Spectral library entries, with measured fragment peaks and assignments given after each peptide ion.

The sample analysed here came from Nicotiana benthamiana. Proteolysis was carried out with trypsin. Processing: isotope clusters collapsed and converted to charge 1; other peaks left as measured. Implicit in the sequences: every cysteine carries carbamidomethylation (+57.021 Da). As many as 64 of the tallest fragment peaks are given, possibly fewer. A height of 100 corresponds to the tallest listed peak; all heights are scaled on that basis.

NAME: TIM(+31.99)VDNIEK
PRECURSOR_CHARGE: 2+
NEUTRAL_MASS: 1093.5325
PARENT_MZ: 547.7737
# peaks
#1 101.0714 ... 37
#2 110.0716 ... 4
#3 117.0661 ... 3
#4 120.0810 ... 11
#5 129.0660 ... 3
#6 129.1024 ... 10 <y1-H2O>
#7 130.0652 ... 5
#8 130.0864 ... 3 <y1-NH3>
#9 136.0757 ... 10
#10 142.1227 ... 3
#11 143.1179 ... 4
#12 145.0608 ... 13
#13 147.1128 ... 6 <y1>
#14 159.0764 ... 2
#15 162.0873 ... 8
#16 169.1336 ... 3
#17 173.1285 ... 3
#18 175.1190 ... 9
#19 186.0874 ... 6
#20 187.1441 ... 100 <a2>
#21 191.1178 ... 3
#22 197.1285 ... 3 <b2-H2O>
#23 201.1234 ... 3
#24 215.1390 ... 17 <b2>
#25 235.1109 ... 3
#26 235.1188 ... 2
#27 235.1440 ... 4
#28 245.1243 ... 2
#29 246.1560 ... 13
#30 258.1448 ... 3 <y2-H2O>
#31 263.1059 ... 2
#32 264.1343 ... 2
#33 273.1192 ... 33
#34 276.1552 ... 4 <y2>
#35 277.1211 ... 3
#36 327.1661 ... 5
#37 334.1398 ... 4
#38 375.1985 ... 2
#39 378.1331 ... 2 <M(+31.99)VD internal>
#40 378.1692 ... 7 <b3>
#41 389.2393 ... 2 <y3>
#42 391.1609 ... 5
#43 408.1877 ... 6
#44 436.1827 ... 14
#45 490.2298 ... 5
#46 492.1759 ... 8 <M(+31.99)VDN internal>
#47 503.2573 ... 11
#48 503.2821 ... 7 <y4>
#49 535.2514 ... 3
#50 543.2524 ... 2
#51 560.2788 ... 97
#52 577.2644 ... 2
#53 605.2601 ... 8
#54 618.3095 ... 8 <y5>
#55 647.3114 ... 6
#56 659.3474 ... 51
#57 717.3779 ... 13 <y6>
#58 768.4728 ... 4
#59 822.4105 ... 44
#60 835.3735 ... 2
#61 875.4224 ... 5
#62 880.4081 ... 65 <y7>
#63 932.4585 ... 6
#64 993.4921 ... 4 <y8>
Confidence: high

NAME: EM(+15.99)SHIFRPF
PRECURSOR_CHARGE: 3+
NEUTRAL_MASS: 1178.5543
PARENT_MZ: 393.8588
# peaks
#1 102.0554 ... 18 <a1>
#2 110.0716 ... 29 <immonium H>
#3 120.0810 ... 30 <immonium F>
#4 129.1024 ... 13
#5 130.0865 ... 11
#6 136.0758 ... 4
#7 139.0867 ... 5
#8 143.1180 ... 7
#9 147.1129 ... 25
#10 149.0234 ... 5
#11 150.0268 ... 5
#12 166.0863 ... 3 <y1>
#13 167.0816 ... 35
#14 173.1285 ... 3
#15 175.1190 ... 8
#16 178.0499 ... 4
#17 179.0928 ... 7
#18 185.0922 ... 5
#19 185.1650 ... 4
#20 195.0765 ... 46
#21 197.1034 ... 8 <SH-CO internal>
#22 199.1805 ... 5
#23 207.0877 ... 8 <SH-H2O internal>
#24 208.0717 ... 6
#25 210.0873 ... 3
#26 213.0870 ... 30 <b2-CH4SO>
#27 223.1553 ... 4 <HI-CO internal>
#28 225.0982 ... 39 <SH internal>
#29 245.1323 ... 4
#30 251.1503 ... 4 <HI internal>
#31 259.0747 ... 10 <b2-H2O>
#32 260.1969 ... 15
#33 263.1389 ... 18 <y2>
#34 272.1721 ... 6
#35 287.1502 ... 7
#36 304.1767 ... 8 <FR internal>
#37 322.1397 ... 23
#38 338.1824 ... 9 <SHI internal>
#39 373.2809 ... 8
#40 391.1725 ... 11
#41 401.1566 ... 8
#42 417.2608 ... 6 <IFR internal>
#43 419.1673 ... 13
#44 419.2401 ... 23 <y3>
#45 455.1704 ... 6
#46 464.2618 ... 4
#47 483.1658 ... 5 <b4-H2O>
#48 504.3215 ... 15
#49 566.3088 ... 100 <y4>
#50 567.2435 ... 7
#51 577.3470 ... 3
#52 679.3930 ... 69 <y5>
#53 722.4082 ... 6
#54 738.4048 ... 4
#55 785.4433 ... 4
#56 816.4513 ... 20 <y6>
#57 835.4205 ... 3
#58 856.4465 ... 23
#59 885.4731 ... 45 <y7-H2O>
#60 903.4839 ... 29 <y7>
#61 950.4840 ... 3 <b8-CH4SO>
#62 986.5212 ... 4 <y8-CH4SO>
#63 1050.5198 ... 5 <y8>
#64 1097.5524 ... 13
Confidence: very high

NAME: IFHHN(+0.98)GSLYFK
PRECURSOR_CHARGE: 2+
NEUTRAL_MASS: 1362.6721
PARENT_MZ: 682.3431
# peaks
#1 110.0717 ... 70 <immonium H>
#2 120.0810 ... 29 <immonium F>
#3 129.1024 ... 55 <y1-H2O>
#4 130.0653 ... 27
#5 130.0864 ... 16 <y1-NH3>
#6 136.0758 ... 44 <immonium Y>
#7 147.1129 ... 38 <y1>
#8 170.0601 ... 15
#9 175.1191 ... 7
#10 185.1649 ... 26
#11 213.1598 ... 19
#12 214.7981 ... 6
#13 215.1391 ... 9
#14 233.1649 ... 12 <a2>
#15 234.1449 ... 7
#16 243.1340 ... 7
#17 246.1561 ... 10
#18 275.1251 ... 14 <HH internal>
#19 276.1705 ... 7 <y2-H2O>
#20 285.1347 ... 19 <FH internal>
#21 294.1812 ... 42 <y2>
#22 300.1557 ... 6
#23 349.1617 ... 8
#24 380.2083 ... 11 <b3-H2O>
#25 398.2188 ... 67 <b3>
#26 405.0816 ... 10
#27 457.2446 ... 12 <y3>
#28 503.2579 ... 6
#29 507.2830 ... 14 <a4>
#30 517.2983 ... 9
#31 535.2777 ... 12 <b4>
#32 560.2789 ... 52
#33 650.3046 ... 12 <b5>
#34 659.3474 ... 21
#35 673.2922 ... 6
#36 679.3618 ... 8
#37 714.3825 ... 26 <y6>
#38 731.4053 ... 6
#39 810.3534 ... 7
#40 822.4109 ... 14
#41 828.4467 ... 7
#42 829.4097 ... 57 <y7>
#43 829.4503 ... 11
#44 846.4323 ... 6
#45 879.4803 ... 28
#46 889.4304 ... 9 <b8-H2O>
#47 905.4731 ... 6
#48 907.4418 ... 13 <b8>
#49 948.4592 ... 13 <y8-H2O>
#50 957.4232 ... 7
#51 966.4686 ... 100 <y8>
#52 1004.5015 ... 13
#53 1042.5095 ... 11 <a9>
#54 1070.5062 ... 38 <b9>
#55 1103.5273 ... 98 <y9>
#56 1120.5720 ... 7
#57 1217.5752 ... 17 <b10>
#58 1250.5967 ... 24 <y10>
#59 1345.6685 ... 9
#60 1362.7291 ... 11
#61 1598.7810 ... 10
#62 1712.8346 ... 8
#63 1754.8680 ... 17
#64 1917.9333 ... 16
Confidence: very high